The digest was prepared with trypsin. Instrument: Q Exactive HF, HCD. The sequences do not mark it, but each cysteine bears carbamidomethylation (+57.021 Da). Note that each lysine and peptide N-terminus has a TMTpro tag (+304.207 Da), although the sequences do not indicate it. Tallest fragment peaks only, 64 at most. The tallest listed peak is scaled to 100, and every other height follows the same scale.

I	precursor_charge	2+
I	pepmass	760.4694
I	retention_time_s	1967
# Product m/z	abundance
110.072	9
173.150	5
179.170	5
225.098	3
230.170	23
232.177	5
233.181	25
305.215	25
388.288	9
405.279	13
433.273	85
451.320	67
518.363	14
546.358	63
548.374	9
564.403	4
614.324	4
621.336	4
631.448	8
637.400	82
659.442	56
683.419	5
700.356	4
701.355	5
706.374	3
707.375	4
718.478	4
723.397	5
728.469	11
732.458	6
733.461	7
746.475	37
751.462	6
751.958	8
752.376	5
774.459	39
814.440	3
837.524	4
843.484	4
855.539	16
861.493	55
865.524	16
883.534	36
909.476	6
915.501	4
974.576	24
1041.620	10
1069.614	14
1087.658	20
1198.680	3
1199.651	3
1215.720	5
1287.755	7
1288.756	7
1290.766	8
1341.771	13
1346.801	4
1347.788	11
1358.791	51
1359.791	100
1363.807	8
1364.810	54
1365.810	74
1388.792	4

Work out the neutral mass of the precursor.
Taking the proton mass 1.00728 off the m/z and then multiplying by 2 gives 1518.924 Da.

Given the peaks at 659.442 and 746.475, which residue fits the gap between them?
gap=87.033; residue=serine (S); residue mass=87.032

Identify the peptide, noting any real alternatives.
QIISHWK
Conf.: 95%
Runners-up: -

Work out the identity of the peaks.
451.32,y1
637.40,y2
774.46,y3
861.49,y4
974.58,y5
1087.66,y6
433.27,b1
546.36,b2
659.44,b3
746.48,b4
883.53,b5
1069.61,b6
843.48,y4-H2O
728.47,b4-H2O
865.52,b5-H2O
405.28,a1
518.36,a2
631.45,a3
718.48,a4
855.54,a5
1041.62,a6
751.46,prec-H2O++
751.96,prec-NH3++
225.10,int SH
110.07,H immonium
305.22,cleaved tag